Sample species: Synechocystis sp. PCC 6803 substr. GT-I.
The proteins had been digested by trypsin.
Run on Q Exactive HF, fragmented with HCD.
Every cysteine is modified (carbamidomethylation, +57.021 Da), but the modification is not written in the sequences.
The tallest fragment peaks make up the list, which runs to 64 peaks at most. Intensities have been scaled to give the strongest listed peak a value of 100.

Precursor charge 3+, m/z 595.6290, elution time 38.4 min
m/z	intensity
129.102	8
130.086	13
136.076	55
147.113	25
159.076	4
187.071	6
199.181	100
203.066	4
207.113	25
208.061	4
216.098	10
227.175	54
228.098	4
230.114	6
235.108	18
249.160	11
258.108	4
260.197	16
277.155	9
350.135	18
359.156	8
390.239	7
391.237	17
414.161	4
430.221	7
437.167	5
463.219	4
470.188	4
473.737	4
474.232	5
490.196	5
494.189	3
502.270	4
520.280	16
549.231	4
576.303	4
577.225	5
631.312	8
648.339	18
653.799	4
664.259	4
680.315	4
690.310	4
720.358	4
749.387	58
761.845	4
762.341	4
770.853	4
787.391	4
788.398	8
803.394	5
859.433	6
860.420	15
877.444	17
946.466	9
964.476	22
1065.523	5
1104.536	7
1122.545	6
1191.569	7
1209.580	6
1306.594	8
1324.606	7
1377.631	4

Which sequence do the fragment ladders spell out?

The precursor's neutral mass is 1783.865 Da, given m/z 595.6290 and charge 3+.

Reading the y ions from the C-terminus, with water plus a proton (19.018) as the start:
y1 147.113: +128.095 = K
y2 260.197: +113.084 = L/I
y3 391.237: +131.040 = M
y4 520.280: +129.043 = E
y5 648.339: +128.059 = Q
y6 749.387: +101.048 = T
y7 877.444: +128.057 = Q
y8 964.476: +87.032 = S
y9 1065.523: +101.047 = T
y10 1122.545: +57.022 = G
y11 1209.580: +87.035 = S
y12 1324.606: +115.026 = D
Between the last y ion and the whole peptide (MH+): 460.27 = an unassigned stretch

b series, N-terminal end first, starting from the mass of a proton (1.007):
b2 227.175: +226.168 = possibly L/I + L/I
b3 390.239: +163.064 = Y
b(n) 576.303: +186.064 = a gap consistent with W, or A + D, or E + G
b(n) 720.358: +144.055 = a gap consistent with G + S

Joining the ladders at b 390.239 and y 1324.606: 71.03 = A

What the steps support is {226.168}YADSGTSQTQEMLK; they leave the rest open. L stands for leucine or isoleucine, which have the same mass.

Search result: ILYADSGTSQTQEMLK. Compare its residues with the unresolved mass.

IL weighs 226.168, for the gap of 226.168.
Total: 1783.866 Da calculated, 1783.865 Da from the precursor.

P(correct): 99%
Labelled peaks:
129.102  y1-H2O+
130.086  y1-NH3+
136.076  imm(Y)
147.113  y1+
159.076  internal-GT
187.071  internal-AD
199.181  a2+
203.066  internal-DS
207.113  internal-YA-CO
216.098  internal-SQ
227.175  b2+
230.114  internal-QT
235.108  internal-YA
249.160  internal-LY-CO
258.108  internal-QE
260.197  y2+
277.155  internal-LY
350.135  internal-YAD
359.156  internal-TQE
390.239  b3+
391.237  y3+
430.221  y7-H2O++
437.167  internal-YADS
463.219  internal-LYAD
473.737  y8-H2O++
474.232  y8-NH3++
490.196  internal-TQEM
502.270  y4-H2O+
520.280  y4+
576.303  b5+
631.312  y5-NH3+
648.339  y5+
653.799  y12-H2O++
720.358  b7+
749.387  y6+
770.853  y14-H2O++
803.394  b8-H2O+
859.433  y7-H2O+
860.420  y7-NH3+
877.444  y7+
946.466  y8-H2O+
964.476  y8+
1065.523  y9+
1104.536  y10-H2O+
1122.545  y10+
1191.569  y11-H2O+
1209.580  y11+
1306.594  y12-H2O+
1324.606  y12+